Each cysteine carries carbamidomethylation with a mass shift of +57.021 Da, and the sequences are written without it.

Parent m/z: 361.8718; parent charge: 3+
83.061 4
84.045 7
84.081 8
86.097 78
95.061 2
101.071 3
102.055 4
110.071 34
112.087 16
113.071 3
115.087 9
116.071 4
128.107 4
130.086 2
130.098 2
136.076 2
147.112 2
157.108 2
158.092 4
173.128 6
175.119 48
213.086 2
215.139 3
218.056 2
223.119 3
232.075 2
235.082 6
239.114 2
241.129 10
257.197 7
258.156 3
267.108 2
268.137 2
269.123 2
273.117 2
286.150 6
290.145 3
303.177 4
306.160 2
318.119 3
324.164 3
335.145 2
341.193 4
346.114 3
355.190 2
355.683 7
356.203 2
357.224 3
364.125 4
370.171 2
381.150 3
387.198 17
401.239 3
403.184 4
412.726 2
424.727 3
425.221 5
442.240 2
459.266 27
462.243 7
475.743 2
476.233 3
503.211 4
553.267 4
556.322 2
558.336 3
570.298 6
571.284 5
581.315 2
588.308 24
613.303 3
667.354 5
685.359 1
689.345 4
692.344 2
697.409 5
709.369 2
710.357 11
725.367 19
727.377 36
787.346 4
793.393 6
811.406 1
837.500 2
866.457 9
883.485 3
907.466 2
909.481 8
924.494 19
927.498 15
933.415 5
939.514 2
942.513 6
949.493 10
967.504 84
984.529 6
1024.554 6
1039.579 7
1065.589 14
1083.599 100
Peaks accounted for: 112.087 = imm. R-NH3, 157.108 = y1-H2O, 158.092 = y1-NH3, 173.128 = a2, 175.119 = y1, 273.117 = y2-NH3, 290.145 = y2, 341.193 = int RPS, 355.190 = y6-H2O++, 355.683 = y6-NH3++, 357.224 = b3, 370.171 = y3-NH3, 387.198 = y3, 442.240 = y7++, 613.303 = y5-NH3, 697.409 = b6, 709.369 = y6-H2O, 710.357 = y6-NH3, 727.377 = y6, 866.457 = y7-NH3, 883.485 = y7, 909.481 = b8, 967.504 = y8-NH3, 984.529 = y8, 1083.599 = parent
Putative peptide: VTRPSRPDR
Estimated confidence: 99%
Other possibilities: n/a
PTMs: none | Monoisotopic mass: 1082.5945 Da | Mass error: -0.8 ppm | Matched intensity: 45% | Cleavages seen: 6 of 8 | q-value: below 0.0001

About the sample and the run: Taxonomy: Schistosoma mansoni. Sample conditions: material: male head; time: adult, 45 days after mouse infection; sex: male. The digest was prepared with trypsin.